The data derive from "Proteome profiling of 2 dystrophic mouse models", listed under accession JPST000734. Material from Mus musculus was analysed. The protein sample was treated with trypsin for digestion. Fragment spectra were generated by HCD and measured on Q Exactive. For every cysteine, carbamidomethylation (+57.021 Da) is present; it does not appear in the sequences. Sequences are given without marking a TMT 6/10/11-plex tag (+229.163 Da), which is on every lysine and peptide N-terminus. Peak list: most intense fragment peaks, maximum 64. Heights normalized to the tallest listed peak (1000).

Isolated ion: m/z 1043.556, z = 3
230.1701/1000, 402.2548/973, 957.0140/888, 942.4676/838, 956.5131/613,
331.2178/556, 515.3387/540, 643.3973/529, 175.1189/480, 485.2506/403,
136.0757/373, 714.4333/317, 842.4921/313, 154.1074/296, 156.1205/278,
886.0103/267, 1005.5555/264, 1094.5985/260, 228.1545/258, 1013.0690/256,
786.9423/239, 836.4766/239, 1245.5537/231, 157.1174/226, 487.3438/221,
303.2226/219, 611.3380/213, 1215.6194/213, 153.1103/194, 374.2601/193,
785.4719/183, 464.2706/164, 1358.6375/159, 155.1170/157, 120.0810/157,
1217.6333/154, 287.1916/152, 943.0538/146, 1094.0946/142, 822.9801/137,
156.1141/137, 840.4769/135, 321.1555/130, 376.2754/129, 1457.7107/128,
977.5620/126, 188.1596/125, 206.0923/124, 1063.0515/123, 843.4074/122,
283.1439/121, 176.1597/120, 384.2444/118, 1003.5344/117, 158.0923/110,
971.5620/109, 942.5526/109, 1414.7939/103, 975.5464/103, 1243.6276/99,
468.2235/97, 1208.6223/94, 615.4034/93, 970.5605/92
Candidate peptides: {"TAIQAAGYPDKVVIGM[+15.9949]D[-18.0106]VAASEFYR": "80%"}
Peak identities: intact tag (230.1701), b2 (402.2548), y15^2+ isotope (957.0140), y8 (942.4676), y15^2+ (956.5131), b1 (331.2178), b3 (515.3387), b4 (643.3973), y1 (175.1189), y3 (485.2506), imm Y (136.0757), b5 (714.4333), b7 (842.4921), b8 (1005.5555), b17^2+ isotope (1094.5985), a3 (487.3438), a1 (303.2226), a2 (374.2601), b6 (785.4719), imm F (120.0810), b10 (1217.6333), b17^2+ (1094.0946), y2-NH3 (321.1555), a8 (977.5620), b2-H2O (384.2444), y1-NH3 (158.0923), y21^2+ (1243.6276), y3-NH3 (468.2235), a4 (615.4034)